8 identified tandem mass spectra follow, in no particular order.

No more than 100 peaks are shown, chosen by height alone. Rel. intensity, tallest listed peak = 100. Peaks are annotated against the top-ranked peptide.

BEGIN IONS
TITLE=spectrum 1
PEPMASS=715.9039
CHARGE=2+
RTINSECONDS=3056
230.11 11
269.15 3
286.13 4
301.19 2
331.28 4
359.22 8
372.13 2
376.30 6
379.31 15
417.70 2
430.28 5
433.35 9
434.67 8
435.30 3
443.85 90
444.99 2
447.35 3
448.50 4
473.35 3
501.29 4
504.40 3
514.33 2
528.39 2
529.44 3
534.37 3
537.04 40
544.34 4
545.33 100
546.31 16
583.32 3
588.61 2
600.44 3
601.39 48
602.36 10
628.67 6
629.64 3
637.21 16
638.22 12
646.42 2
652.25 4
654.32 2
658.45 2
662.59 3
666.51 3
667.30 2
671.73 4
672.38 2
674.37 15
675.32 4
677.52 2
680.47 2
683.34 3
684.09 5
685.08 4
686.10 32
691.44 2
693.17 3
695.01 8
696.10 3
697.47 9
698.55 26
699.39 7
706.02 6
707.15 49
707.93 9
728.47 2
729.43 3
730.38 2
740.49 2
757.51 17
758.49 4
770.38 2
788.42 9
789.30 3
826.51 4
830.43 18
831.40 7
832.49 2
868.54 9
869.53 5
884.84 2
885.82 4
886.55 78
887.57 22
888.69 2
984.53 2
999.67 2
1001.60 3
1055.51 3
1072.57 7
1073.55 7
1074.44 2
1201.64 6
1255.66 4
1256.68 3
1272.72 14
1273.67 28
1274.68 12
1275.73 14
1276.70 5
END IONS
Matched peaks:
b3 545.33
y6^2 443.85
y6 886.55
p-H2O^2 707.15
y4 601.39
y8^2 537.04
y6+i 887.57
b5 830.43
y5 757.51
b3+i 546.31
y5^2 379.31
b4 674.37
y4+i 602.36
y6-H2O 868.54
y2 433.35
y8 1072.57
b5+i 831.40
y1 376.30
b2 430.28
y5+i 758.49
a1 331.28
y7^2 501.29
b4+i 675.32
b8 1055.51
y7 1001.60
y3 504.40
y7-NH3 984.53
y5-NH3 740.49
Call: (tmt)-EADERPAGK(tmt), 0.99
Modified residues: a TMT 6/10/11-plex tag on the N-terminus and a TMT 6/10/11-plex tag on K9
Monoisotopic mass: 1429.7931 Da
Share of listed intensity explained: 60%
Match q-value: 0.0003
Taxon: Homo sapiens

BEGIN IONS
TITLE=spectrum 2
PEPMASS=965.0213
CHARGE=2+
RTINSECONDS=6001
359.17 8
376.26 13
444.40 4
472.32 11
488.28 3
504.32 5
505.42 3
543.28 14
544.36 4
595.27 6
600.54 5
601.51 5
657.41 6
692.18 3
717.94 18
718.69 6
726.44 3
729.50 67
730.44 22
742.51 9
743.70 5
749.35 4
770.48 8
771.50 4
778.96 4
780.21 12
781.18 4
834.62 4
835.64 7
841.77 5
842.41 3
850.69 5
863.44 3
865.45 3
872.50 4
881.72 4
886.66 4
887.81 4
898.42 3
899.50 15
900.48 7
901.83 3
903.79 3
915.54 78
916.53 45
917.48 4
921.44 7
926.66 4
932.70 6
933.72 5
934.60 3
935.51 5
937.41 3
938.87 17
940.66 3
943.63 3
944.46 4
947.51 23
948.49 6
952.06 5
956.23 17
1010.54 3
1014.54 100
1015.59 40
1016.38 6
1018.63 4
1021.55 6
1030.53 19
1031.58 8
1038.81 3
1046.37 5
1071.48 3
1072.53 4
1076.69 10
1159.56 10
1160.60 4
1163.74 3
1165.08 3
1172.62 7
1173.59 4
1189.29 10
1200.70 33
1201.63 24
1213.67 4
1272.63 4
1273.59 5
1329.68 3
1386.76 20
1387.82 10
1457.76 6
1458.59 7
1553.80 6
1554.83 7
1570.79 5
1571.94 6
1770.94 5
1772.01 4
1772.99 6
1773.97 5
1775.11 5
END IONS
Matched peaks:
b8 1014.54
y6 915.54
y4 or y12^2 729.50
y6+i 916.53
b8+i 1015.59
b10 1200.70
b10+i 1201.63
y11 1386.76
y7 1030.53
p-H2O^2 956.23
b7 899.50
b3 543.28
y1 376.26
b2 472.32
y11+i 1387.82
y8 1159.56
a6 742.51
b1 359.17
b6 770.48
y7+i 1031.58
a10 1172.62
b7+i 900.48
y13+i 1571.94
b5 657.41
y12 1457.76
y13 1570.79
y2 504.32
y8+i 1160.60
b3+i 544.36
y9 1272.63
b6+i 771.50
a2 444.40
b9 1071.48
y6-NH3 898.42
y10 1329.68
Call: (tmt)-ELAGGLEDGEPQQK(tmt), 0.99
Modified residues: a TMT 6/10/11-plex tag on the N-terminus and a TMT 6/10/11-plex tag on K14
Monoisotopic mass: 1928.0257 Da
Share of listed intensity explained: 63%
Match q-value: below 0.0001
Taxon: Homo sapiens

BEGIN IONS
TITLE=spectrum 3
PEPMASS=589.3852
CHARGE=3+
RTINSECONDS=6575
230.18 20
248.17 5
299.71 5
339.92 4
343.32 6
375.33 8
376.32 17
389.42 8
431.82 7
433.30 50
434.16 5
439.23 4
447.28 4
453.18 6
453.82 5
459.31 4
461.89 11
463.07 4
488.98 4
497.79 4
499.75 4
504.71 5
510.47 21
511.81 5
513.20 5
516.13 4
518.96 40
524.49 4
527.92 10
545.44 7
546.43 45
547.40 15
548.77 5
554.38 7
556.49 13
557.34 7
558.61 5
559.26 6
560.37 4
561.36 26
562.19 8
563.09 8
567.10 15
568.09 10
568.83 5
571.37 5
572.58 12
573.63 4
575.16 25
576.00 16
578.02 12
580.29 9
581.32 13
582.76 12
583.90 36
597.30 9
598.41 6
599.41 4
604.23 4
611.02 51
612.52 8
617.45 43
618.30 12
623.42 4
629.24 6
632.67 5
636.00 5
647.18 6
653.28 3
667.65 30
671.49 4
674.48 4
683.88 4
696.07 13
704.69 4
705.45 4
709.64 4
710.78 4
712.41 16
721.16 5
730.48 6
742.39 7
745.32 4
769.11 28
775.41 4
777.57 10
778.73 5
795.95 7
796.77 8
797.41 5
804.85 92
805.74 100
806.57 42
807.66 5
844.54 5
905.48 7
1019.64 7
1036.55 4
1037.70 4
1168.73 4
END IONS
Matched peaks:
b9^2 611.02
y2 433.30
y3 546.43
y4 617.45
b7^2 518.96
b10^2 667.65
y1 376.32
y11^2 or y5-H2O 712.41
y3+i 547.40
b11^2 696.07
y4+i 618.30
b6^2 461.89
b5-NH3 777.57
y5 730.48
b1 343.32
b5-NH3+i 778.73
y2+i 434.16
y6 844.54
b7 1036.55
y9 1168.73
Call: (tmt)-LVRPVQNLALGK(tmt), 0.99
Modified residues: a TMT 6/10/11-plex tag on the N-terminus and a TMT 6/10/11-plex tag on K12
Monoisotopic mass: 1765.1344 Da
Share of listed intensity explained: 32%
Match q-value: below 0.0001
Taxon: Homo sapiens

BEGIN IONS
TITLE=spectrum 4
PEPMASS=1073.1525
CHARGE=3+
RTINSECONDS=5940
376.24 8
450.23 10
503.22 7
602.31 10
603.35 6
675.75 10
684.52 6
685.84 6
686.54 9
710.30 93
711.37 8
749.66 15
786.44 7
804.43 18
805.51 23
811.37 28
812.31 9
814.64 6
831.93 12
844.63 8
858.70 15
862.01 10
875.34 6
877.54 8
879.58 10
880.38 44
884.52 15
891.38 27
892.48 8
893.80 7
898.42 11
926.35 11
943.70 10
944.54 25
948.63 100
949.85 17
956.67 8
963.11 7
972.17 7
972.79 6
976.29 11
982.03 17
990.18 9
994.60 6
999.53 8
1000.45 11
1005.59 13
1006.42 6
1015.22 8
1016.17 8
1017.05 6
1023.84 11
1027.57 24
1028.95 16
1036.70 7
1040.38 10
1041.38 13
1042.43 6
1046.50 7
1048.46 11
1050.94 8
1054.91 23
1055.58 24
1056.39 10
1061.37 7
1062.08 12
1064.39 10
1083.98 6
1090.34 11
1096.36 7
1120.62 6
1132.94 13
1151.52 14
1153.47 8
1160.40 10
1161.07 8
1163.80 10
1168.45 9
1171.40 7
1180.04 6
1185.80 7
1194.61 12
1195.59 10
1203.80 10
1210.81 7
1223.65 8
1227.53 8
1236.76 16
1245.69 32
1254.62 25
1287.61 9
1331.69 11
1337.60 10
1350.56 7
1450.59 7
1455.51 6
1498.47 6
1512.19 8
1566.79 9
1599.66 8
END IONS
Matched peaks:
y6 710.30
y8-H2O 880.38
b22-H2O^2 1245.69
y7 811.37
b7 891.38
b22^2 1254.62
b6 804.43
b15^2 884.52
b9 1151.52
a10 1194.61
b14-H2O^2 831.93
y8 898.42
b20^2 1160.40
b11 1337.60
y4 450.23
b4 602.31
y7+i 812.31
b13 1566.79
y12 1287.61
b7+i 892.48
y9 999.53
y6+i 711.37
y13 1450.59
b3 503.22
b6-H2O 786.44
b17^2 994.60
b15-H2O^2 875.34
Call: (tmt)-SADVTTSPYADTQNSYGC(cam)ATSTPYSTSR, 0.99
Modified residues: a TMT 6/10/11-plex tag on the N-terminus and carbamidomethylation on C18
Monoisotopic mass: 3216.4356 Da
Share of listed intensity explained: 36%
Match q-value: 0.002
Taxon: Homo sapiens

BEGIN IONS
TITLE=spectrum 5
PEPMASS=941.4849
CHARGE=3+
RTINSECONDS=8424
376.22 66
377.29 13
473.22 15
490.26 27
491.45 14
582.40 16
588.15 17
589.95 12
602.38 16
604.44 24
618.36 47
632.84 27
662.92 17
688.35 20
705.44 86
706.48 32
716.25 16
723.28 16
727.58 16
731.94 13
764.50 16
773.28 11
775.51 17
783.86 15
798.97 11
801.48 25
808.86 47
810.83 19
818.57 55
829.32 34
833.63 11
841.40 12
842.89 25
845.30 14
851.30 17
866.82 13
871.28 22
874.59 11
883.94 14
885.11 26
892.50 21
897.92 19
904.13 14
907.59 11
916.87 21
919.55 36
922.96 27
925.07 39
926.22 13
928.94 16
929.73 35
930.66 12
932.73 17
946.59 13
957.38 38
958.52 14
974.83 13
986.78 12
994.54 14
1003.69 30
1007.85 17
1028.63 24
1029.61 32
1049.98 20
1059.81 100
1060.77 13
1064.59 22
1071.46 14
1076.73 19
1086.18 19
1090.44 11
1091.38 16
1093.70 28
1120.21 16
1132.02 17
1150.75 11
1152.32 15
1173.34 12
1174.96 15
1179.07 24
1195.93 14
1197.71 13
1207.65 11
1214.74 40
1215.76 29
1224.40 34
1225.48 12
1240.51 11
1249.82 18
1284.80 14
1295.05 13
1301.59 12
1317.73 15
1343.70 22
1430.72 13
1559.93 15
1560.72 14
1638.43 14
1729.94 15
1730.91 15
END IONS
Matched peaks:
b16^2 1059.81
y4 705.44
y1 376.22
y5 818.57
b12^2 808.86
y3 618.36
b8 1214.74
b6 957.38
b5 829.32
b19^2 1224.40
y4+i 706.48
b8+i 1215.76
y7 1093.70
y2 490.26
y5-NH3 or a5 801.48
b7 1028.63
b9 1343.70
y13^2 897.92
b3 588.15
b4 716.25
b13+i 1730.91
b13 1729.94
b2 473.22
b6+i 958.52
y1+i 377.29
b10 1430.72
y6 946.59
Call: (tmt)-DQDQLQAWESEGLFQISQNK(tmt), 0.99
Modified residues: a TMT 6/10/11-plex tag on the N-terminus and a TMT 6/10/11-plex tag on K20
Monoisotopic mass: 2821.4288 Da
Share of listed intensity explained: 41%
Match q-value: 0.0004
Taxon: Homo sapiens

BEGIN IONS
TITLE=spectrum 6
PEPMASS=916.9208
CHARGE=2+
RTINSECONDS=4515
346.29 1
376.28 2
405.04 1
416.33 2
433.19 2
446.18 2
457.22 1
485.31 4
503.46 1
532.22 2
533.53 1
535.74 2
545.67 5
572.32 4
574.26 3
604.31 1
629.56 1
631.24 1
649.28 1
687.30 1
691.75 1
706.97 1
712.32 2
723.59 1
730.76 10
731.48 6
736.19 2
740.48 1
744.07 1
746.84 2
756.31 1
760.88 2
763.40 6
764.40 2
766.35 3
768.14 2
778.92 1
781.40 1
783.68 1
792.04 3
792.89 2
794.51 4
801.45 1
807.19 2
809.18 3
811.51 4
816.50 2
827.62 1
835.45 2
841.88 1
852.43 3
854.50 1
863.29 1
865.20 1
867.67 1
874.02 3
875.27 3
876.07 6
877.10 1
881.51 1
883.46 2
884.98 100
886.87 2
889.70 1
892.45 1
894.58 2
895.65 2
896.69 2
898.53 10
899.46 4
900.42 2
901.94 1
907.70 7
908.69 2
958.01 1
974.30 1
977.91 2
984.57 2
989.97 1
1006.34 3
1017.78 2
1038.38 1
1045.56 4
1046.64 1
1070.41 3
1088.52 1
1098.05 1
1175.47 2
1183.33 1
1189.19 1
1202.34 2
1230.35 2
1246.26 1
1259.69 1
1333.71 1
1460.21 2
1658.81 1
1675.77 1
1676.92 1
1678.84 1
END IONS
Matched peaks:
y6 763.40
b6 794.51
b4 574.26
b8 1070.41
y7-NH3 875.27
a6 766.35
y6+i 764.40
Call: (tmt)-GESAGYM(ox)EPYEAQR, 0.90
Modified residues: a TMT 6/10/11-plex tag on the N-terminus and oxidation on M7
Monoisotopic mass: 1831.8250 Da
Share of listed intensity explained: 7%
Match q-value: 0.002
Taxon: Homo sapiens

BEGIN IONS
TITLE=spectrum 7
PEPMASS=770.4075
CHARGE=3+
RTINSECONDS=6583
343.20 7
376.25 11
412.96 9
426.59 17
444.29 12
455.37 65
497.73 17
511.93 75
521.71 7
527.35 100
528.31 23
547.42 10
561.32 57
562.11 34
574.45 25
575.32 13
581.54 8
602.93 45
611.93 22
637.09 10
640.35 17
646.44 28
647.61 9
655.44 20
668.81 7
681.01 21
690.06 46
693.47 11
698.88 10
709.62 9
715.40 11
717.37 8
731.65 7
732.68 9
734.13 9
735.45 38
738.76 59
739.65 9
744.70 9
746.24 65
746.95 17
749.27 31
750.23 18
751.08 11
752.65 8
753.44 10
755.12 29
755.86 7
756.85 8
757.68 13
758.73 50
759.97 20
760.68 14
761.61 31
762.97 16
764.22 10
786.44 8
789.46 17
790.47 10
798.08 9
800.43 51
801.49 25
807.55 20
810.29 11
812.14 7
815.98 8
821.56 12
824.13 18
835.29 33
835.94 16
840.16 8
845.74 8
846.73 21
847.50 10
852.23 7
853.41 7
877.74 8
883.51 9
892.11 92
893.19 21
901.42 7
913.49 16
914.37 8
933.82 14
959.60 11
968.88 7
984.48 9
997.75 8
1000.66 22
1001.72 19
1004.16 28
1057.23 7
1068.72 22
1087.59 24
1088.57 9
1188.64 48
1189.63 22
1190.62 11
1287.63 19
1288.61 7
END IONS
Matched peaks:
y5 527.35
b15^2 892.11
b8^2 511.93
b7^2 455.37
b9^2 or y16^3 561.32
y7 800.43
y11 1188.64
b12-H2O^2 690.06
b10-H2O^2 602.93
b14^2 835.29
y7+i 801.49
y10 1087.59
y5+i 528.31
y9 1000.66
y11+i 1189.63
b10^2 611.93
b11^2 655.44
y12 1287.63
y6 640.35
y8 913.49
b2 444.29
b5 715.40
b12^2 698.88
y15^2 798.08
y10+i 1088.57
y8+i 914.37
y3 343.20
y12+i 1288.61
Call: (tmt)-VDSPSHGLVTSSLC(cam)IPSPAR, 0.99
Modified residues: a TMT 6/10/11-plex tag on the N-terminus and carbamidomethylation on C14
Monoisotopic mass: 2308.2048 Da
Share of listed intensity explained: 44%
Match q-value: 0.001
Taxon: Homo sapiens

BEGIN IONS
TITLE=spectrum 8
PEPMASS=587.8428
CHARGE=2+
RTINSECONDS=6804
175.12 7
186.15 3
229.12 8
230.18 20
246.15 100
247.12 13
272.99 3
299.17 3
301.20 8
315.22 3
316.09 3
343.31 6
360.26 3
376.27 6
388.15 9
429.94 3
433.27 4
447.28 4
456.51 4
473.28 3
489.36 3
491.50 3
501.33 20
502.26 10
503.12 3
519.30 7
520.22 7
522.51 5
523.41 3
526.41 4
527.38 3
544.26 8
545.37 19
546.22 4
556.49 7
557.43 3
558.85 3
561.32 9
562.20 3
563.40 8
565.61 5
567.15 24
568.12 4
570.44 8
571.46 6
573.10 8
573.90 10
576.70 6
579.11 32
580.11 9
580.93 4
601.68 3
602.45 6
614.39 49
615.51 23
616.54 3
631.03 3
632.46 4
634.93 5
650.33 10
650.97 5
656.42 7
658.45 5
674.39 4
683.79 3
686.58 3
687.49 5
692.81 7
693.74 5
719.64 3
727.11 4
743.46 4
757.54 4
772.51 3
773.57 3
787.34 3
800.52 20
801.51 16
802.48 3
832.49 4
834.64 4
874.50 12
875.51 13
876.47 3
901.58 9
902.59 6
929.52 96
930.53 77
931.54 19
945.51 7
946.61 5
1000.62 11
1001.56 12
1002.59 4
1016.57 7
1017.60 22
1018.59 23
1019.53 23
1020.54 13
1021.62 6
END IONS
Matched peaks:
y2 246.15
b6 929.52
b4 614.39
p-H2O^2 579.11
b4+i 615.51
b3 501.33
b5 800.52
y7 874.50
b7 1000.62
b2 388.15
y4 561.32
a6 901.58
y2-NH3 229.12
b1 301.20
y4-NH3 544.26
y5-H2O 656.42
y1 175.12
y5 674.39
y4+i 562.20
a3 473.28
a5 772.51
a2 360.26
Call: (tmt)-ASLIWEAR, 0.99
Modified residues: a TMT 6/10/11-plex tag on the N-terminus
Monoisotopic mass: 1173.6709 Da
Share of listed intensity explained: 42%
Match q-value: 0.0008
Taxon: Homo sapiens

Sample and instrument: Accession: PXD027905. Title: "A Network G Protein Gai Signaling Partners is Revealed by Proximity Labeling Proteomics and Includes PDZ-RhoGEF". The origin of the sample is Homo sapiens. The protease here was trypsin. Fragmentation: CID; instrument: Orbitrap Fusion. Fragment tolerance: 0.5 m/z.